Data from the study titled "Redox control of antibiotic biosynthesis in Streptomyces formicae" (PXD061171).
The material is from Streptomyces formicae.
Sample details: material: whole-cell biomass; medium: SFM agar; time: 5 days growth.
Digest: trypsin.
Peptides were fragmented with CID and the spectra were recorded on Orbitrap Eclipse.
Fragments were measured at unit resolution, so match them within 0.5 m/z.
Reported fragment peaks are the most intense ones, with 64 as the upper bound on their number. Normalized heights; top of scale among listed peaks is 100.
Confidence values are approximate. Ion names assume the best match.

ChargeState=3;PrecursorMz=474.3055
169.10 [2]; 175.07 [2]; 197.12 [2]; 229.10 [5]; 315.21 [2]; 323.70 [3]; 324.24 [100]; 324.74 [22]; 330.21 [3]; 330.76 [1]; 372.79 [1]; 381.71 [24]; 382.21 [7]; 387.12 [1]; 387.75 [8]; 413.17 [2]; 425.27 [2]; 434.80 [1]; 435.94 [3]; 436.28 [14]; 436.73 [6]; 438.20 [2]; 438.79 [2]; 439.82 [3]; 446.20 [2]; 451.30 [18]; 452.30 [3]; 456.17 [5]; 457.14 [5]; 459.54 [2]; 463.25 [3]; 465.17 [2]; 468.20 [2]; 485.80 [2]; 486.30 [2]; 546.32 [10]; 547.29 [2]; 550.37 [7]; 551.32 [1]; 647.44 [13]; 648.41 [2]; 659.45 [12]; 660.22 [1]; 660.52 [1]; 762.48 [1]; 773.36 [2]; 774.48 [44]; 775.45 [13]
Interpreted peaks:
ion	m/z
y1	451.30
y2	550.37
y3	647.44
y3++	324.24
y4	762.48
y4++	381.71
b3	546.32
b4	659.45
b4++	330.21
b5	774.48
b5++	387.75
b6++	436.28
y1 M+1	452.30
b3 M+1	547.29
y2 M+1	551.32
y3 M+1	648.41
b5 M+1	775.45
Putative peptide: (tmtpro)-AGLLDPVK(tmtpro), 99%
Modifications: a TMTpro tag on the N-terminus and a TMTpro tag on K8
Precursor mass error: +0.0 ppm
Intensity explained: 74%
Cleavages seen: 5 of 7
Species: Streptomyces formicae
Observed mass: 1419.895 Da